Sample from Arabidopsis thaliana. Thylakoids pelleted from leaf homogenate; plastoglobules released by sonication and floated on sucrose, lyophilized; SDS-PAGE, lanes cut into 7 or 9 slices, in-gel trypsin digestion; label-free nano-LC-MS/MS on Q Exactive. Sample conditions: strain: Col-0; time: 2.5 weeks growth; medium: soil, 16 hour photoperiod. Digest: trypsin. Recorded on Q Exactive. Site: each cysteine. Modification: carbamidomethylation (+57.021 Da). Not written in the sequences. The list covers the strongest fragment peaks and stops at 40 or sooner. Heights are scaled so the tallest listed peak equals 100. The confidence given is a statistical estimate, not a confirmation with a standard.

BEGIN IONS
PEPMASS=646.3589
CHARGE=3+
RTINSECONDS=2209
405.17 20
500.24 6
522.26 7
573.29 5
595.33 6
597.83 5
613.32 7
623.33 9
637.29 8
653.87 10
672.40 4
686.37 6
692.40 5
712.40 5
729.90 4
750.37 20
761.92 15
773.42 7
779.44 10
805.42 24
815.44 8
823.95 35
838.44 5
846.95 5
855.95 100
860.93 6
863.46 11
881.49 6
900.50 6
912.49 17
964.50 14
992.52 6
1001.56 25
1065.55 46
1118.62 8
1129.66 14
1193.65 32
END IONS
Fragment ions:
  522.26 y4
  637.29 y5
  750.37 y6
  863.46 y7
  964.50 y8
  1065.55 y9
  1193.65 y10
  653.87 y11^2
  761.92 y13^2
  805.42 y14^2
  855.95 y15^2
  912.49 y16^2
  573.29 y5-CH4SO
  1001.56 y9-CH4SO
  1129.66 y10-CH4SO
  823.95 y15-CH4SO^2
  846.95 y15-H2O^2
  613.32 b6-H2O
  773.42 b14-NH3^2
Proposed sequence: LLTSTDIKTTLLDM(+15.99)VEK - near certain
Monoisotopic mass: 1936.0438 Da | Intensity explained: 77% | Bond coverage: 12 of 16 | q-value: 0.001 | Precursor neutral mass: 1936.055 Da | Stretches of unproven order: T5-D6, M14-K17